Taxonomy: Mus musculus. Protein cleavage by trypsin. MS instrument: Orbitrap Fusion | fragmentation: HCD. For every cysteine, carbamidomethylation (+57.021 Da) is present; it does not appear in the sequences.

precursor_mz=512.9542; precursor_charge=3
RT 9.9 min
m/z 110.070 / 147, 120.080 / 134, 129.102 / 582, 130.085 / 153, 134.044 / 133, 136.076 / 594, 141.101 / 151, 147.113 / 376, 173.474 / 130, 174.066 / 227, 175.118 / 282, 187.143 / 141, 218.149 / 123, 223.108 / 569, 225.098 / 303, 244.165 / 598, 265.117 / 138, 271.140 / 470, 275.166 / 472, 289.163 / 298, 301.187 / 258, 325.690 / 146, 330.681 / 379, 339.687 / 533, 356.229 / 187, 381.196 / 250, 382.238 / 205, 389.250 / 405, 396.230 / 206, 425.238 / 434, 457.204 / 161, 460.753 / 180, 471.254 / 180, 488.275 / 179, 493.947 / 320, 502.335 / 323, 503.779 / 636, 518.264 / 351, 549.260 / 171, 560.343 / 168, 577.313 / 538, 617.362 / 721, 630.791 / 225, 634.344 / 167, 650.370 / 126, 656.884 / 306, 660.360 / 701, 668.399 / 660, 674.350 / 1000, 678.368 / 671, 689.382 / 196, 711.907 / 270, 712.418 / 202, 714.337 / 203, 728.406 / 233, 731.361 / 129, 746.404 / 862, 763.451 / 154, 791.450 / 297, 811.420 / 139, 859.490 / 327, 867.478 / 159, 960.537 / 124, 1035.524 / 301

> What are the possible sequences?
SHRPVTLEDLK[GG]K
Confidence in the match: secure

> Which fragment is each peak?
  110.070 imm(H)
  129.102 y1-18
  130.085 y1-17
  147.113 y1
  225.098 b2
  289.163 b5^2+
  330.681 b6-18^2+
  339.687 b6^2+
  356.229 int LK[GG]
  381.196 b3
  389.250 y2
  396.230 b7^2+
  460.753 b8^2+
  471.254 int DLK[GG]
  502.335 y3
  518.264 b9^2+
  577.313 b5
  617.362 y4
  650.370 a6
  656.884 y10^2+
  660.360 b6-18
  678.368 b6
  746.404 y5
  791.450 b7
  859.490 y6
  960.537 y7
  1035.524 b9